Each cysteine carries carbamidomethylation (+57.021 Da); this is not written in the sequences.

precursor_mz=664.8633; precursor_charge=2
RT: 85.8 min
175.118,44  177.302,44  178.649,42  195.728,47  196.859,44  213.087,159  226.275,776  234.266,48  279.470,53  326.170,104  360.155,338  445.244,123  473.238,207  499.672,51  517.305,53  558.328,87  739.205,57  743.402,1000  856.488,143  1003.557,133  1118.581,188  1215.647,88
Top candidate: LPDFLPETAAVR
Probability correct: 0.99
Modifications: none
Precursor mass error: -1.2 ppm
Bonds covered: 6 of 11
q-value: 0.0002
Species: Chlamydomonas reinhardtii
Measured neutral mass: 1327.712 Da
Peaks accounted for: {"y1": 175.118, "int(PD)": 213.087, "b3": 326.170, "int(PDF)": 360.155, "a4": 445.244, "b4": 473.238, "y5": 517.305, "y7": 743.402, "y8": 856.488, "y9": 1003.557, "y10": 1118.581}

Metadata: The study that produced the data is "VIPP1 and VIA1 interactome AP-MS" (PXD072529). Organisms in this study: Synechocystis sp. PCC 6803 and Chlamydomonas reinhardtii. Recorded for this sample: extract: co-immunoprecipitation eluate, in-gel trypsin digest. The sample was digested using trypsin. For these spectra the fragmentation method was HCD.